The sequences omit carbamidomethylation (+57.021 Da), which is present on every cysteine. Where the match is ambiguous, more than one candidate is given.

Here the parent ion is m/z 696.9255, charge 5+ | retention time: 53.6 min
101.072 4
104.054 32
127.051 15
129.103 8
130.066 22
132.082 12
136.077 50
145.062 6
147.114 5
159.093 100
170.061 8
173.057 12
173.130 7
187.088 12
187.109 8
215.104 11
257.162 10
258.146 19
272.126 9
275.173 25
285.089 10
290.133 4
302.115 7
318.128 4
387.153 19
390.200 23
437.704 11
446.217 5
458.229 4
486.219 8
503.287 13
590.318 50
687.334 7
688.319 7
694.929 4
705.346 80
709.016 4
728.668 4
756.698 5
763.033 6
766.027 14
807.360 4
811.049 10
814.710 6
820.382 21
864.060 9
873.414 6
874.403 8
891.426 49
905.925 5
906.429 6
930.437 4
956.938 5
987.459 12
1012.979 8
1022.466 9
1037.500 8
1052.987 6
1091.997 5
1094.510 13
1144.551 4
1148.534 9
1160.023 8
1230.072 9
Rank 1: GDVDVNMEDKKDEHKQQGELYMWDSIDQK, firm
Share of listed intensity explained: 77% | Cleavages seen: 14 of 28 | Source protein: 1-phosphatidylinositol 4,5-bisphosphate phosphodiesterase gamma-2 (PLCG2, P16885) | Measured neutral mass: 3479.591 Da | Order not fixed by the main ion series: G1-D2, N6-E19
Fragment annotation:
101.072 4 Imm-Q
104.054 32 Imm-M
127.051 15 none
129.103 8 y1-H2O
130.066 22 none
132.082 12 none
136.077 50 Imm-Y
145.062 6 a2
147.114 5 y1
159.093 100 Imm-W
170.061 8 none
173.057 12 b2
173.130 7 none
187.088 12 y3-NH3(2+)
187.109 8 int(DV-CO)
215.104 11 int(DV)
257.162 10 y2-H2O
258.146 19 y2-NH3
272.126 9 b3
275.173 25 y2
285.089 10 none
290.133 4 int(MW-CO)
302.115 7 int(WD)
318.128 4 int(MW)
387.153 19 b4
390.200 23 y3
437.704 11 y7-NH3(2+)
446.217 5 y7(2+)
458.229 4 a5
486.219 8 b5
503.287 13 y4
590.318 50 y5
687.334 7 y6-H2O
688.319 7 y6-NH3
694.929 4 none
705.346 80 y6
709.016 4 none
728.668 4 none
756.698 5 none
763.033 6 none
766.027 14 b20(3+)
807.360 4 none
811.049 10 none
814.710 6 none
820.382 21 b21(3+)
864.060 9 b22(3+)
873.414 6 y7-H2O
874.403 8 none
891.426 49 y7
905.925 5 none
906.429 6 none
930.437 4 none
956.938 5 none
987.459 12 none
1012.979 8 none
1022.466 9 y8
1037.500 8 none
1052.987 6 none
1091.997 5 b19(2+)
1094.510 13 none
1144.551 4 none
1148.534 9 b20(2+)
1160.023 8 none
1230.072 9 b21(2+)

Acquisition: Organism of origin: Homo sapiens. Recorded for this sample: extract: whole proteome; method: triplex SILAC (light/medium/heavy), basic reversed-phase fractionation, Q Exactive; silac mix: light DMSO, medium lenalidomide 1 uM, heavy lenalidomide 10 uM; fraction: 17. The proteins underwent trypsin digestion. Fragmentation: HCD.